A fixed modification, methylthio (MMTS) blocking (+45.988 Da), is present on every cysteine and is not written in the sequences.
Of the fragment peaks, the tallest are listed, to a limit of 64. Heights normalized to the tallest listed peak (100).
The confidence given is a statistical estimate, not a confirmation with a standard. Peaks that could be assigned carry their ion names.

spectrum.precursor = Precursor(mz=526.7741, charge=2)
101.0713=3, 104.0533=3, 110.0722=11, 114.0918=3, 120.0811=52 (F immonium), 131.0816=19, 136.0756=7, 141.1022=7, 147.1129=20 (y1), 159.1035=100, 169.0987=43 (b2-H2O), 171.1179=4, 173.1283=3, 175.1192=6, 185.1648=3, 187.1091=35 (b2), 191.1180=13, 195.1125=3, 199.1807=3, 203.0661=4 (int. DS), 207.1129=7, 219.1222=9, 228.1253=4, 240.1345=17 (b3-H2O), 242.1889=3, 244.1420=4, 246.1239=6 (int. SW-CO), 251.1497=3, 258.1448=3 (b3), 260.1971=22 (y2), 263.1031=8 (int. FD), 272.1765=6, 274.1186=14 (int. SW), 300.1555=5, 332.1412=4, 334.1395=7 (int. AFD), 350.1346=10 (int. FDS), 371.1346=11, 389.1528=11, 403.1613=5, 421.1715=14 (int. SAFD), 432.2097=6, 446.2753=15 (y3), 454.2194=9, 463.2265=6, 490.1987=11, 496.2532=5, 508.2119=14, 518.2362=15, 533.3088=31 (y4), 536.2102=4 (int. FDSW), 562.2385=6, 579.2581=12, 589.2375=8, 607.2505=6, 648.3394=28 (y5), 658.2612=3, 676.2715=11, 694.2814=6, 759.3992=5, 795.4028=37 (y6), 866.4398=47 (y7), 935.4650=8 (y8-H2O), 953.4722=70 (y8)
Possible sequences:
1. VSAFDSWIK | 0.99
PTMs: none; Chemical formula: C50H73N11O14; Precursor mass error: -0.2 ppm; Backbone bonds with an ion: 8 of 8; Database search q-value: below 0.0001; Source protein: pancreatic elastase II (CELA2A, A0A3Q2U6P1); Location: 309-317; Protein's organism: Gallus gallus; Order taken from the database: none

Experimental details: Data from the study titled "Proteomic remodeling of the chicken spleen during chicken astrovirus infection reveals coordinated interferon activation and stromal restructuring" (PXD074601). The biological material was derived from Gallus gallus. Sample details: strain: specific-pathogen-free White Leghorn; material: spleen; time: 4 days post-infection. Digestion protease: trypsin. Which instrument? Q Exactive.